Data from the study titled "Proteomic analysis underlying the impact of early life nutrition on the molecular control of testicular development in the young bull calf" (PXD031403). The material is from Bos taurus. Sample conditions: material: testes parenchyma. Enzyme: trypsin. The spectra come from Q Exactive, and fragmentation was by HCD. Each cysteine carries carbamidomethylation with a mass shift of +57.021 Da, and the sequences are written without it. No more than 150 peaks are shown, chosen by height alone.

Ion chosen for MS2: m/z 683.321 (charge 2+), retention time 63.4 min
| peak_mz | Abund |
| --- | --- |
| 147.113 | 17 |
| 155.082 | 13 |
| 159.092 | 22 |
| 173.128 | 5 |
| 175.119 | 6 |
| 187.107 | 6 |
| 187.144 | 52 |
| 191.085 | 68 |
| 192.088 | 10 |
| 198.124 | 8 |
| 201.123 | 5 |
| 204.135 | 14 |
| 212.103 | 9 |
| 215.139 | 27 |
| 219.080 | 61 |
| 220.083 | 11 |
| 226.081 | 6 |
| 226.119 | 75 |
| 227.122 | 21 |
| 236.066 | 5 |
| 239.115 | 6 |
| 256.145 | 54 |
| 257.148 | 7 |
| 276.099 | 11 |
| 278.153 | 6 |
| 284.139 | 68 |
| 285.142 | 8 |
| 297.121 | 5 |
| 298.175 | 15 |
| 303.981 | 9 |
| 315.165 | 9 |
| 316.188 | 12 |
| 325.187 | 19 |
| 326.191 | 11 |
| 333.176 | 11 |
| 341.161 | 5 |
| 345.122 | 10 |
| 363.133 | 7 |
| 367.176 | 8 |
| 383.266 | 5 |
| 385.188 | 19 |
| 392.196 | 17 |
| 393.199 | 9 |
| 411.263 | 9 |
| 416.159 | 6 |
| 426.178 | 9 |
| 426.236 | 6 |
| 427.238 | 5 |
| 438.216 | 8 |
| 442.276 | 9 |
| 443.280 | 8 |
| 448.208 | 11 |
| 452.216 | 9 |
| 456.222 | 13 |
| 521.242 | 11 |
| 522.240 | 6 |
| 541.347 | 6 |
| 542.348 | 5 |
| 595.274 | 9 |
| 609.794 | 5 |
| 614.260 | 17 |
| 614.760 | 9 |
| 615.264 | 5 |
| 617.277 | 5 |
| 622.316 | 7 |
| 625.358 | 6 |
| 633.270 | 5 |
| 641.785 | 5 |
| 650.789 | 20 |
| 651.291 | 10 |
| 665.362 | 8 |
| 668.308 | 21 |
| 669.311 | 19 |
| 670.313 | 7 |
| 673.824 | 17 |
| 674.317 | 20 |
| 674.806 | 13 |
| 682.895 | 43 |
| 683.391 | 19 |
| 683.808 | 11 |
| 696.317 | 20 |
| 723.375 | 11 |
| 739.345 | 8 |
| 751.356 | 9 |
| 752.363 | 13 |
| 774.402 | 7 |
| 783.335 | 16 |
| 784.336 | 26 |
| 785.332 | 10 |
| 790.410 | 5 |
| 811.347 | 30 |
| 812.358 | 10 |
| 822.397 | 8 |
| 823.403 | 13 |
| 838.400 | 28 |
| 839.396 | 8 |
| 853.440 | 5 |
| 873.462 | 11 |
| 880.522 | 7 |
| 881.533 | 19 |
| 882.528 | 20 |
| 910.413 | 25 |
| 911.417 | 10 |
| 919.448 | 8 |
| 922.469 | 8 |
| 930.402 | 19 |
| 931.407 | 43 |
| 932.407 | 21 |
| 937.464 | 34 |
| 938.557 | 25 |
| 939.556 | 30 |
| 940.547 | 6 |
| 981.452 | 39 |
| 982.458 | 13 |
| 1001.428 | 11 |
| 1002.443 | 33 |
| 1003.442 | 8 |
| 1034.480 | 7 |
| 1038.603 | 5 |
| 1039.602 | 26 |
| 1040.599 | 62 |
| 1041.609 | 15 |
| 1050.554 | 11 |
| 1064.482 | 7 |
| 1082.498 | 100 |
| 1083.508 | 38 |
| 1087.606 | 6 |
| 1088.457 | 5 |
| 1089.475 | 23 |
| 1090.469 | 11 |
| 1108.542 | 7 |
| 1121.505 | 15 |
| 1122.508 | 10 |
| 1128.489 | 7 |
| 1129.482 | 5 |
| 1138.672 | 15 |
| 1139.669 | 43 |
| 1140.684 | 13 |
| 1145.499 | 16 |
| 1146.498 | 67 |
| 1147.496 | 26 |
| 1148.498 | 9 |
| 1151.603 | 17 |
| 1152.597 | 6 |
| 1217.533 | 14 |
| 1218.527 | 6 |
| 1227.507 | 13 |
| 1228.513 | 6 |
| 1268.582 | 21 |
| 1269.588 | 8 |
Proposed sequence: PWTAVDTFDEGK
Reliability: secure, 99%
Mods: none
Formula: C62H88N14O21
Calculated mass: 1364.6248 Da
Matched intensity: 26%
Backbone bonds with an ion: 11 of 11
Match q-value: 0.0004
Species: Bos taurus
Precursor neutral mass: 1364.627 Da
Fragment matches:
ion	m/z
y1	147.113
immonium W	159.092
y2-17	187.107
y2	204.135
a2	256.145
a2 13C	257.148
b2	284.139
b2 13C	285.142
y3-18	315.165
y3	333.176
b3-18	367.176
b3	385.188
b4-18	438.216
y4	448.208
b4	456.222
y5	595.274
parent-18^2	674.317
parent-17^2	674.806
y6	696.317
y7	811.347
y7 13C	812.358
y8	910.413
y8 13C	911.417
y9	981.452
y9 13C	982.458
y10-18	1064.482
y10	1082.498
y10 13C	1083.508
y11	1268.582
y11 13C	1269.588